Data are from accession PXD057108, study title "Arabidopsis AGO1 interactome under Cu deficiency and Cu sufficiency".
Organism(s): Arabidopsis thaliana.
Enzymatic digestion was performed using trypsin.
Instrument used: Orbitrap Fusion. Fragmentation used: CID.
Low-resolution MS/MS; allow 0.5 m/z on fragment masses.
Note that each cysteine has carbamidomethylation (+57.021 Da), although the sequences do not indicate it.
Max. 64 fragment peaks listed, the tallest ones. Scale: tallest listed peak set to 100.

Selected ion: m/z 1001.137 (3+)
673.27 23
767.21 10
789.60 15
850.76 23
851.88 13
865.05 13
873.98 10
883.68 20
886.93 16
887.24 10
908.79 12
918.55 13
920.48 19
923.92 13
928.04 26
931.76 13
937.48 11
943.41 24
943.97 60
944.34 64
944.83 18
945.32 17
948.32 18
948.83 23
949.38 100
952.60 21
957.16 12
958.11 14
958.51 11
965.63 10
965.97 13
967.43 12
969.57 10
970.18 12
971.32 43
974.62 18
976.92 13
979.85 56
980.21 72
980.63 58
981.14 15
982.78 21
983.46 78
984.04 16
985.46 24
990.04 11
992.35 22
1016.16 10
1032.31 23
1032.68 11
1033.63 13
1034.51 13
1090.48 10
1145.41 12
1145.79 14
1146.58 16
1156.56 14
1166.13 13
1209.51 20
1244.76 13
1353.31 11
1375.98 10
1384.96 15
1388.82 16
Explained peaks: 949.38 b8, 985.46 b17++, 673.27 b6, 1032.31 y9, 1209.51 b10, 1388.82 y13, 1244.76 y11, 918.55 y8, 1145.41 y10
Top candidate: TREGNDLYMEM(+15.99)KESGVINEQNLAESK
How sure: 40%
Other candidates: TREGNDLYMEM(+15.99)KESGVINEQNIAESK - 40%
I/L variants: identical fragment masses.
Observed mass: 3000.389 Da